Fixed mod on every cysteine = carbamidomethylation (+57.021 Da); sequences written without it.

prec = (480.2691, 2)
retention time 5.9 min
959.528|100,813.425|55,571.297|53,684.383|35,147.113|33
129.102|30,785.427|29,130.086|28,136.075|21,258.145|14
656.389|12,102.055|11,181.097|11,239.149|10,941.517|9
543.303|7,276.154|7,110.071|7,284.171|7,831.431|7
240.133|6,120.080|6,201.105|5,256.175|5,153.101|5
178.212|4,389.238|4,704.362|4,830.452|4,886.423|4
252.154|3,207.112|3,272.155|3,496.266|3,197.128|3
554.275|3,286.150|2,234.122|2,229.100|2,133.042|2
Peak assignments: 147.113 (y1 +K), 276.154 (y2 +E), 389.238 (y3 +L), 704.362 (y5 +WE), 256.175 (b2 +VR), 571.297 (b4 +WE), 286.150 (b4^2+), 684.383 (b5 +L), 813.425 (b6 +E), 129.102 (y1-H2O), 130.086 (y1-NH3), 258.145 (y2-H2O), 239.149 (b2-NH3), 554.275 (b4-NH3), 543.303 (a4), 656.389 (a5), 785.427 (a6), 959.528 (precursor), 102.055 (immonium E)
Sequence: VRWELEK (moderate, 80%)
Precursor neutral mass: 958.524 Da

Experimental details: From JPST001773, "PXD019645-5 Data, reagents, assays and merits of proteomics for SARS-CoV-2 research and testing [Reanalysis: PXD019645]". Protein digestion was performed with trypsin. The instrument in this experiment was Orbitrap Fusion Lumos.